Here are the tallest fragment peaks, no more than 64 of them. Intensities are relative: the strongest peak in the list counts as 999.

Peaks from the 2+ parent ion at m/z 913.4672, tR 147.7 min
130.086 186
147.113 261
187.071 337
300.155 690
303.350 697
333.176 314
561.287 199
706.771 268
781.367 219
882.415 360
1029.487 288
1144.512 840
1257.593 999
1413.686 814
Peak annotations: 147.113: y1+, 333.176: y3+, 561.287: y5+, 781.367: y7+, 882.415: y8+, 1029.487: y9+, 1144.512: y10+, 1257.593: y11+, 1413.686: y13+, 187.071: b2+, 300.155: b3+, 130.086: y1-NH3+
Ranked matches:
* EGLIGVIDFTGYIDGEK - secure
Formula: C83H128N18O28
Error: +2.9 ppm
Intensity explained: 85%
Cleavages seen: 11 of 16
Residues whose order the peaks leave open: E1-G2, G5-V6, G11-Y12, I13-D14, G15-E16

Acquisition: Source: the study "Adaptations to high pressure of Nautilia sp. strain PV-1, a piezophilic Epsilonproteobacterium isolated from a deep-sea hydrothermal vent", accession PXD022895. The origin of the sample is Nautilia sp. PV-1. Experimental condition: strain: PV-1; material: cells; genome: NZ_CP026530. Enzymatic digestion was performed using trypsin. What were the spectra measured on? Q Exactive HF.